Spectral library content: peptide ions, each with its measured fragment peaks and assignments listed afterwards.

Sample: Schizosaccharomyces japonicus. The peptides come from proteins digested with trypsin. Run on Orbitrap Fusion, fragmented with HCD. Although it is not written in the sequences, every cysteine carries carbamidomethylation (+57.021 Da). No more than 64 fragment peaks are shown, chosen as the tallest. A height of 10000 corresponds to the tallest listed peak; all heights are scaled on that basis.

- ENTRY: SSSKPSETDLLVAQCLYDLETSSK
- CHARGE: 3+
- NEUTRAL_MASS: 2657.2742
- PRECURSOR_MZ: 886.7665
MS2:
* 942.441:10000 = y8
* 1032.485:7466 = b10
* 1145.570:6357 = b11
* 1215.560:5127 = y10
* 573.288:4524 = b11^2
* 173.467:4504
* 779.378:4436 = y7
* 1055.527:4409 = y9
* 919.403:4241 = b9
* 1068.628:2781
* 516.745:2571 = b10^2
* 422.224:2354 = y4
* 1244.633:2313 = b12
* 663.306:2162 = y11-H2O^2
* 1414.654:2076 = y12
* 664.351:2054 = y6
* 551.268:1989 = y5
* 802.384:1854 = b15^2
* 855.441:1813
* 622.821:1621 = b12^2
* 173.486:1599
* 1343.612:1525 = y11
* 321.177:1298 = y3
* 858.473:1246
* 757.374:1235
* 756.377:1224
* 672.307:1121 = y11^2
* 1326.588:1072 = y11-NH3
* 460.206:911 = b9^2
* 643.304:882
* 877.985:872
* 1315.693:859
* 390.198:807 = b4
* 502.750:776
* 608.800:721
* 793.373:699 = b15-H2O^2
* 1127.552:682 = b11-H2O
* 530.207:679 = int(PSETD)
* 608.281:648 = y10^2
* 784.466:585
* 869.483:577
* 868.450:571
* 216.134:563 = y2-H2O
* 704.355:533
* 360.133:525 = int(AQC)
* 687.844:500
* 564.795:483
* 392.552:480
* 564.281:479 = b11-H2O^2
* 274.124:470 = int(CL)
* 129.103:438 = y1-H2O
* 265.143:395
* 110.357:379
* 285.640:366
* 167.816:353
* 136.540:343
* 209.024:341
* 116.520:323
* 116.110:284
* 110.315:282
* 110.265:276
* 115.135:244
* 115.385:241
* 104.720:234
Probability correct: 99%

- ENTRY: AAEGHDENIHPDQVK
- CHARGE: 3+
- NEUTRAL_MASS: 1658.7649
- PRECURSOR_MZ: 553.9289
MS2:
* 586.321:10000 = y5
* 173.473:8527
* 937.404:4183 = b9
* 100.112:3267
* 824.315:2824 = b8
* 500.569:2715
* 707.807:2441 = b13^2
* 723.382:2427 = y6
* 110.071:2370 = immonium H
* 530.251:2084 = y14^3
* 695.331:1965 = y12^2 M+1
* 597.805:1838
* 666.314:1834 = y11^2
* 750.845:1796 = y13-NH3^2
* 759.349:1782 = y13^2
* 694.828:1624 = y12^2
* 506.572:1540 = y13^3
* 547.925:1517 = precursor-H2O^3
* 757.343:1435 = b14^2
* 143.081:1429 = b2
* 1007.633:1421
* 1074.471:1387 = b10
* 759.861:1333
* 115.086:1257 = a2
* 909.404:1215 = a9
* 341.145:1111 = int(PDQ)
* 301.925:1085
* 178.985:919
* 142.506:888
* 166.873:784
* 173.462:757
* 102.016:685
* 107.373:625
Probability correct: 99%